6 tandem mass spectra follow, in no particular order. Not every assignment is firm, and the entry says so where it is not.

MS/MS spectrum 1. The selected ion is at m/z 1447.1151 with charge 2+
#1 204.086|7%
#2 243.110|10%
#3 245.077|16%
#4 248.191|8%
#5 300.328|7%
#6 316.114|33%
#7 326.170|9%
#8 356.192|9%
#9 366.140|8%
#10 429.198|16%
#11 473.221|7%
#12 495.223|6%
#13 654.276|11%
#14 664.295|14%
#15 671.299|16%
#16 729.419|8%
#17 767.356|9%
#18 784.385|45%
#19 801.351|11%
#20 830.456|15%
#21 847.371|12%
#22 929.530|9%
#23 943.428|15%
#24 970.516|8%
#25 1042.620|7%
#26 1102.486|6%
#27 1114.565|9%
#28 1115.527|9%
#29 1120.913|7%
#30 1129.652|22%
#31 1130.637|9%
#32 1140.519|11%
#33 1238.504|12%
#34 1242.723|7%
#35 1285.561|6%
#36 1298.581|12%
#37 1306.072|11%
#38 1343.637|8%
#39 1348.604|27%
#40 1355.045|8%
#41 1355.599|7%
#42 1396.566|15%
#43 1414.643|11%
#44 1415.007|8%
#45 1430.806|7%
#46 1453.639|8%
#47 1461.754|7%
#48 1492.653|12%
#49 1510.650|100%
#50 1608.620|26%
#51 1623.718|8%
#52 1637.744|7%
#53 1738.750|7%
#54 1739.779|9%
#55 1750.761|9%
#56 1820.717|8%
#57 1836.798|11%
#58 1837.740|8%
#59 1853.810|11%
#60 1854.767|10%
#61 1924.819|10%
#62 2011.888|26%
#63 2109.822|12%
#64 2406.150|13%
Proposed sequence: DEALQNISADDLPDSAS[Phospho]QAAHPQDSAF
How sure: highly likely, 90%
Competing matches: DEALQNISADDLPDS[Phospho]ASQAAHPQDSAF (less likely, 5%)
Too few site-determining ions to place the modification firmly.
Modifications: phosphorylation on S17 | Elemental formula: C117H178N33O51P | Share of listed intensity explained: 54% | Termini: one end was not made by the enzyme
Marked peaks, assuming the first:
243.11 internal QN
245.08 b2
316.11 b3
326.17 internal DLP
356.19 internal LQN
429.20 b4
654.28 b6-NH3
664.30 y6
671.30 b6
767.36 b7-NH3
784.39 b7
801.35 y7
943.43 y9
1140.52 y11-H3PO4
1298.58 y13-H3PO4
1396.57 y13
1510.65 y15-H3PO4
1608.62 y15
1637.74 b16-H2O
1738.75 y17-H3PO4
1853.81 y18-H3PO4
1924.82 y19-H3PO4
2011.89 y20-H3PO4
2109.82 y20

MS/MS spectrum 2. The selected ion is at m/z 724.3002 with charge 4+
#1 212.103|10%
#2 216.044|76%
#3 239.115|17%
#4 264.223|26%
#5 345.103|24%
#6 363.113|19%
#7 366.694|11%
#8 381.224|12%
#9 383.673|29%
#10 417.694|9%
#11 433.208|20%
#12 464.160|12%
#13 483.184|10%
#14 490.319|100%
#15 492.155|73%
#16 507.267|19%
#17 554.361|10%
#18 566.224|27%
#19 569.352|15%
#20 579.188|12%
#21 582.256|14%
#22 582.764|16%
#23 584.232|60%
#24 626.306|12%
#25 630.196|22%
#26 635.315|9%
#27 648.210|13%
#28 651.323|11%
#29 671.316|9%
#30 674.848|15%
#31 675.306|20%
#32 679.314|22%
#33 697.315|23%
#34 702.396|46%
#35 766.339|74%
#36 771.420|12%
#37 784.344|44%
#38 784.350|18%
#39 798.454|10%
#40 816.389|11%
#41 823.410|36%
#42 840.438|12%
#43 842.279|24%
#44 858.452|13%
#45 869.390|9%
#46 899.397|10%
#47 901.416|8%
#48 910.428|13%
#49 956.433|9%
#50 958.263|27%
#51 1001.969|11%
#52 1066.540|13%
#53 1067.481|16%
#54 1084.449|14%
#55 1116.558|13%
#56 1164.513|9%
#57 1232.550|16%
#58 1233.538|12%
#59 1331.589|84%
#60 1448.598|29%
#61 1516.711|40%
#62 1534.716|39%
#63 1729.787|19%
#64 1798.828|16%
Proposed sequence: HTEDTIS[Phospho]VASSLHSSPPAS[Phospho]PQGS[Phospho]PHK
How sure: about even, 60%
Competing matches: HTEDTISVAS[Phospho]SLHSSPPAS[Phospho]PQGS[Phospho]PHK (less likely, 15%); HTEDTISVASSLHSS[Phospho]PPAS[Phospho]PQGS[Phospho]PHK (less likely, 5%); HTEDTISVASS[Phospho]LHSSPPAS[Phospho]PQGS[Phospho]PHK (less likely, 5%)
Too few site-determining ions to place the modification firmly.
Marked peaks, assuming the first:
239.12 b2
366.69 y7-H3PO4^2
381.22 y3
383.67 b7-H3PO4^2
433.21 b8-H3PO4^2
483.18 b4
507.27 y5-H3PO4
566.22 b5-H2O
582.76 y11-H3PO4^2
584.23 b5
697.32 b6
766.34 b7-H3PO4
816.39 b16-H3PO4^2
1164.51 y11-H3PO4
1534.72 b15-H3PO4

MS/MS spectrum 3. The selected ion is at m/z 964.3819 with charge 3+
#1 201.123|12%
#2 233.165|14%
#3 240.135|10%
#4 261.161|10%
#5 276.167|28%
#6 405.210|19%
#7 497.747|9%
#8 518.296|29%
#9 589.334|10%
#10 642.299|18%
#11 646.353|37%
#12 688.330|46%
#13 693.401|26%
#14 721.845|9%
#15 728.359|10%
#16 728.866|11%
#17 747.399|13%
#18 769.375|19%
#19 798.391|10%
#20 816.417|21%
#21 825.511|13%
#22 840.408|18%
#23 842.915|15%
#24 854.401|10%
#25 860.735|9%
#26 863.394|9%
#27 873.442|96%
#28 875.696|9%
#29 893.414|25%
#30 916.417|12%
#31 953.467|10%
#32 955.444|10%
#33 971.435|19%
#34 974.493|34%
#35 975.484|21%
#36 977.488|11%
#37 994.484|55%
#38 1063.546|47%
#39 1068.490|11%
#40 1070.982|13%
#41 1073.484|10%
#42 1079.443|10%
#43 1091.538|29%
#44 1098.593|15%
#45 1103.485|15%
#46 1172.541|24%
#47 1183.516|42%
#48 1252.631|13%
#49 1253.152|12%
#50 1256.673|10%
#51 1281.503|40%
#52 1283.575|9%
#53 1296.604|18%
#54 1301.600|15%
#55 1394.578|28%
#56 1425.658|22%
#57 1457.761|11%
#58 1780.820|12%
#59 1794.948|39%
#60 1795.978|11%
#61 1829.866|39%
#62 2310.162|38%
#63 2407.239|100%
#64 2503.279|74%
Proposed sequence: SDISERPS[Phospho]VDDIES[Phospho]ETGS[Phospho]TGALETR
How sure: more likely than not, 75%
Competing matches: S[Phospho]DISERPSVDDIES[Phospho]ETGS[Phospho]TGALETR (less likely, 15%); SDIS[Phospho]ERPSVDDIES[Phospho]ETGS[Phospho]TGALETR (less likely, 5%)
Too few site-determining ions to place the modification firmly.
Marked peaks, assuming the first:
276.17 y2
405.21 y3
518.30 y4
589.33 y5
646.35 y6
688.33 b6
747.40 y7
816.42 y8-H3PO4
854.40 b8-H3PO4
873.44 y9-H3PO4
953.47 b9-H3PO4
971.44 y9
974.49 y10-H3PO4
1068.49 b10-H3PO4
1183.52 b11-H3PO4
1281.50 b11
1296.60 b12-H3PO4
1394.58 b12
1425.66 b13-H3PO4

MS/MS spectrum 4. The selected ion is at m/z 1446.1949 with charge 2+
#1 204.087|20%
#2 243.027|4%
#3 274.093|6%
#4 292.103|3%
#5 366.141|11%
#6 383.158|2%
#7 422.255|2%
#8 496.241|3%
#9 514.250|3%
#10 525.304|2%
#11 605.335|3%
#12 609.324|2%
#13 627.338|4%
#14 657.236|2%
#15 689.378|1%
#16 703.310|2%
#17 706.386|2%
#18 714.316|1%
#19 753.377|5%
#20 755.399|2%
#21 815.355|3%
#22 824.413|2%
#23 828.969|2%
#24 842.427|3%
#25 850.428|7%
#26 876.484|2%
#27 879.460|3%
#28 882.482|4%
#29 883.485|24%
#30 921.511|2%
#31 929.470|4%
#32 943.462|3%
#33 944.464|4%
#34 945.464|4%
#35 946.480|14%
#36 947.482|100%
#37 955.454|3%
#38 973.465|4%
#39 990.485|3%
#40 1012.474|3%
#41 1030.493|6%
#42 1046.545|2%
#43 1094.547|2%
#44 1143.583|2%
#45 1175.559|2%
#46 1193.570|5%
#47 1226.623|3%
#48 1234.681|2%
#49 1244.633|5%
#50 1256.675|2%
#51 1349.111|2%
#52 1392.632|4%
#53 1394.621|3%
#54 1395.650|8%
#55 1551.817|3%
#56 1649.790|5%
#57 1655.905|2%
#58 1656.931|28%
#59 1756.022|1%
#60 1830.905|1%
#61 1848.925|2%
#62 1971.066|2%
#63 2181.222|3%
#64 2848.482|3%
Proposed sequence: EAEALLQSMGLTPES[Phospho]PIVPPPM[Oxidation]SPSSK via the M+2 peak
How sure: less likely, 35%
Competing matches: EAEALLQSMGLTPESPIVPPPM[Oxidation]S[Phospho]PSSK via the M+2 peak (less likely, 30%); EAEALLQSMGLTPESPIVPPPM[Oxidation]SPSS[Phospho]K via the M+2 peak (less likely, 15%); EAEALLQSMGLTPESPIVPPPM[Oxidation]SPS[Phospho]SK via the M+2 peak (less likely, 10%)
Too few site-determining ions to place the modification firmly.
Marked peaks, assuming the first:
383.16 b4-H2O
496.24 b5-H2O
514.25 b5
609.32 b6-H2O
627.34 b6
755.40 b7
824.41 b8-H2O
842.43 b8
879.46 y9-CH4SO
943.46 y9
944.46 y9 iso1
945.46 y9 iso2
955.45 b9-H2O
973.47 b9
1012.47 b10-H2O
1030.49 b10
1143.58 b11
1226.62 b12-H2O
1234.68 y12-H2O
1244.63 b12
1848.93 b18-H3PO4

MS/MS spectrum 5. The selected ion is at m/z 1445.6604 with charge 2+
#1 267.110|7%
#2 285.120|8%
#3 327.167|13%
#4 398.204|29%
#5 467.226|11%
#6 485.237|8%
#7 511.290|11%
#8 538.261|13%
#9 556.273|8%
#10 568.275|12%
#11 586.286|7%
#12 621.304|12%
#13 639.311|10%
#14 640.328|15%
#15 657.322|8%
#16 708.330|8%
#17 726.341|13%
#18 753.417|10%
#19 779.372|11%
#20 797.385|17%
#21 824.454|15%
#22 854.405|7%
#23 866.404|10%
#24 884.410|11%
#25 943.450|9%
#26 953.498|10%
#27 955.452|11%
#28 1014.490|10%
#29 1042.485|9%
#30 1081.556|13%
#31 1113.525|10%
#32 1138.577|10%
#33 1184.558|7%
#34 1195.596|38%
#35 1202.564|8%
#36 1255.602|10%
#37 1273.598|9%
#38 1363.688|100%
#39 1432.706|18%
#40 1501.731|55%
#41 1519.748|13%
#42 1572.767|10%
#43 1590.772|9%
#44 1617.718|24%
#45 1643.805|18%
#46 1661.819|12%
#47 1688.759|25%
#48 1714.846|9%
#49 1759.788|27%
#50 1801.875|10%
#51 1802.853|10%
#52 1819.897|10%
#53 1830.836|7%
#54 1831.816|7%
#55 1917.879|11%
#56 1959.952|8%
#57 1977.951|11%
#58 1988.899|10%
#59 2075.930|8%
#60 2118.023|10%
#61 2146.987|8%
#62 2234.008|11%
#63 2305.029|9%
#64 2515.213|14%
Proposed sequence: STAPSAAASASASAAASS[Phospho]PAGGGAEALELLEH
How sure: almost certain, 98%
Modifications: phosphorylation on S18 | Elemental formula: C116H189N34O50P | Share of listed intensity explained: 72% | Termini: one end was not made by the enzyme
Marked peaks:
267.11 y2-H2O
285.12 y2
327.17 internal APSA
398.20 y3
485.24 internal PSAAAS
511.29 y4
568.28 b7-H2O
586.29 b7
639.31 b8-H2O
640.33 y5
657.32 b8
726.34 b9-H2O
753.42 y6
797.39 b10-H2O
824.45 y7
884.41 b11-H2O
953.50 y8
955.45 b12-H2O
1042.49 b13-H2O
1081.56 y10
1113.53 b14-H2O
1138.58 y11
1184.56 b15-H2O
1195.60 y12
1202.56 b15
1255.60 b16-H2O
1273.60 b16
1363.69 y14
1432.71 y15-H3PO4
1519.75 y16-H3PO4
1590.77 y17-H3PO4
1617.72 y16
1661.82 y18-H3PO4
1688.76 y17
1759.79 y18
1819.90 y20-H3PO4
1830.84 y19
1917.88 y20
1977.95 y22-H3PO4
1988.90 y21
2075.93 y22
2146.99 y23
2234.01 y24
2305.03 y25

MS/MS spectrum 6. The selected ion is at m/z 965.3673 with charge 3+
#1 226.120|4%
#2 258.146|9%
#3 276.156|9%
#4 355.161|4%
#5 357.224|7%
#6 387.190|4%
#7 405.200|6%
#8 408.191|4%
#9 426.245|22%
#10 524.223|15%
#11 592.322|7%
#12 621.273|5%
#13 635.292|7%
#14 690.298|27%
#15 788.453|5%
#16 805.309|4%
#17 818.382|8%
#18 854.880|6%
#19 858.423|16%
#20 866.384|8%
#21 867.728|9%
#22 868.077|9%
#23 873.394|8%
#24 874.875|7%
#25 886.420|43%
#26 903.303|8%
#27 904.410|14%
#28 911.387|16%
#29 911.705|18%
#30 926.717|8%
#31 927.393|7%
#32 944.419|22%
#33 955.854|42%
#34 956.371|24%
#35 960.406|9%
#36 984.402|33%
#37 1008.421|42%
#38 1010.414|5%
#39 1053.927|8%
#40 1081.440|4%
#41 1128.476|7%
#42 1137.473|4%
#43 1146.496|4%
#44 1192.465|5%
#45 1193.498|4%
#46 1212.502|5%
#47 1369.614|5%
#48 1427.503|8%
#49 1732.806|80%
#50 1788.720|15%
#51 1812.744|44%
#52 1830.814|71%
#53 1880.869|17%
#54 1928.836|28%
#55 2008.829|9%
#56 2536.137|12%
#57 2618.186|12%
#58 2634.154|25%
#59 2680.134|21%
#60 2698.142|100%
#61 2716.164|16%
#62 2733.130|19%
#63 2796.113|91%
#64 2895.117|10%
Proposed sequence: VTRS[Phospho]PS[Phospho]PVPQEEHS[Phospho]DPEM[Oxidation]TEEEK
How sure: highly likely, 95%
Modifications: phosphorylation on S4, phosphorylation on S6, phosphorylation on S14 and oxidation on M18 | Elemental formula: C109H175N30O54P3S | Share of listed intensity explained: 35%
Marked peaks:
258.15 y2-H2O
276.16 y2
355.16 internal PQE
357.22 b3
387.19 y3-H2O
405.20 y3
426.25 b4-H3PO4
524.22 b4
621.27 b5
635.29 y5
690.30 b6-H3PO4
886.42 b8-H3PO4
944.42 y8-CH4SO
955.85 y15^2
984.40 b8
1008.42 y8
1053.93 y17^2
1081.44 b9
1192.47 b10-NH3
1369.61 b12-H3PO4
1427.50 y11
1788.72 b15-H3PO4
1812.74 y15-H3PO4
2008.83 y17-H3PO4

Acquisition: Derived from Homo sapiens. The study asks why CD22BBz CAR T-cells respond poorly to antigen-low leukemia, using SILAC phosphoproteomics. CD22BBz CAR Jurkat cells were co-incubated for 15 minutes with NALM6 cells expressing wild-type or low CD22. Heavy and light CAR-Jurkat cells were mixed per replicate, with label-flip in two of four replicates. Digestion: trypsin. Run on Q Exactive HF-X. Multiply charged fragments may be listed at their singly charged m/z, since the data were charge-deconvoluted.